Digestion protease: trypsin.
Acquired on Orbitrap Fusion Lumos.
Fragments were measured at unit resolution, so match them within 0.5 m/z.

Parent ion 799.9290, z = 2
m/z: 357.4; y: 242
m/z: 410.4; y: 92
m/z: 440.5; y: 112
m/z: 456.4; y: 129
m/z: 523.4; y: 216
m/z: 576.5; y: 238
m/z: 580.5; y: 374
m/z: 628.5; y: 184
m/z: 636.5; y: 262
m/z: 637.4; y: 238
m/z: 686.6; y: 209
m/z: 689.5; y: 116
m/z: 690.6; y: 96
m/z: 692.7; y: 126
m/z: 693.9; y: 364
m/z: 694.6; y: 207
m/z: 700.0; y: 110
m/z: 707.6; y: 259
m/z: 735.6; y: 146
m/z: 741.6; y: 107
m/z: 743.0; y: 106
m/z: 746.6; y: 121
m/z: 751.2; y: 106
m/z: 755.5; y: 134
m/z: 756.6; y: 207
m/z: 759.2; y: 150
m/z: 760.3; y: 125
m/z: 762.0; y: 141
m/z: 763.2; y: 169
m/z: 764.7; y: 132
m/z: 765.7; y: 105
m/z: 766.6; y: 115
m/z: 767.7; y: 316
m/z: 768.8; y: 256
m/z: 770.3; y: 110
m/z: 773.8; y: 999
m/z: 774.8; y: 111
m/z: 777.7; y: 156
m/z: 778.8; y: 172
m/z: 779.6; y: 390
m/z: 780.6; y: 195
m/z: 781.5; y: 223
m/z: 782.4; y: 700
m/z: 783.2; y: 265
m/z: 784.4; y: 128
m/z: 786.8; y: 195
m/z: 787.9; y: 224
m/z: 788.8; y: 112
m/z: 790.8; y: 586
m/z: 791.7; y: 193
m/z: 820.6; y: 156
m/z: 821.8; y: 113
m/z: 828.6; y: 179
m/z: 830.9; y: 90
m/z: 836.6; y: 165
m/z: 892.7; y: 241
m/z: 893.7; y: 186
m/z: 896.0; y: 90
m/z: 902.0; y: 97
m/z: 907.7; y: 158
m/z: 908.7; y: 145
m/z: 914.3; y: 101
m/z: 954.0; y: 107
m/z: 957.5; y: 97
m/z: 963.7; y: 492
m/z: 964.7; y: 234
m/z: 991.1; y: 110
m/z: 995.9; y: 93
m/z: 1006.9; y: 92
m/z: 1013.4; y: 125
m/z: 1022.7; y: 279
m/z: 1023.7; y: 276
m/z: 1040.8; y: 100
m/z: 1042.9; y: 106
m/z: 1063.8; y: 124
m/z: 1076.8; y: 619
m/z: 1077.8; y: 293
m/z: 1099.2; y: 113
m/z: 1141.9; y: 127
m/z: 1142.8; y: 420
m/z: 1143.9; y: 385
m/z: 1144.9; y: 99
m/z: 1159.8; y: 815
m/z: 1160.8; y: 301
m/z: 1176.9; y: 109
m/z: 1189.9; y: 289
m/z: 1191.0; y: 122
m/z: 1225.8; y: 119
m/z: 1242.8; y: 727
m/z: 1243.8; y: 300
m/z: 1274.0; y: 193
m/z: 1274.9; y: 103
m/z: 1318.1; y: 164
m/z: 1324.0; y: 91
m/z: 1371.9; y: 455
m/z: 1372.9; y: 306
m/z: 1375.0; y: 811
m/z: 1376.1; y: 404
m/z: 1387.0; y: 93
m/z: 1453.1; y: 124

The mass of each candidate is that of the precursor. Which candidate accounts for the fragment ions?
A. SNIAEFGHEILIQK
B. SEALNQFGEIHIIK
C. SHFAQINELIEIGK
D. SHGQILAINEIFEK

The answer is D. Count of matched b and y ions: 3 for A, 3 for B, 4 for C and 17 for D.

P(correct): 99%
Fragment annotation: 1159.8 is b11-NH3, 1375.0 is y12, 1076.8 is y9, 790.8 is precursor-H2O^2, 963.7 is y8, 1376.1 is y12+i, 779.6 is y6, 1160.8 is b11-NH3+i, 1077.8 is y9+i, 1189.9 is y10, 636.5 is b6, 707.6 is b7, 892.7 is y7, 964.7 is y8+i, 523.4 is b5, 756.6 is y13^2, 780.6 is y6+i, 1318.1 is y11, 820.6 is b8, 1063.8 is b10, 1191.0 is y10+i, 689.5 is b7-H2O, 1176.9 is b11, 410.4 is b4, 1324.0 is b12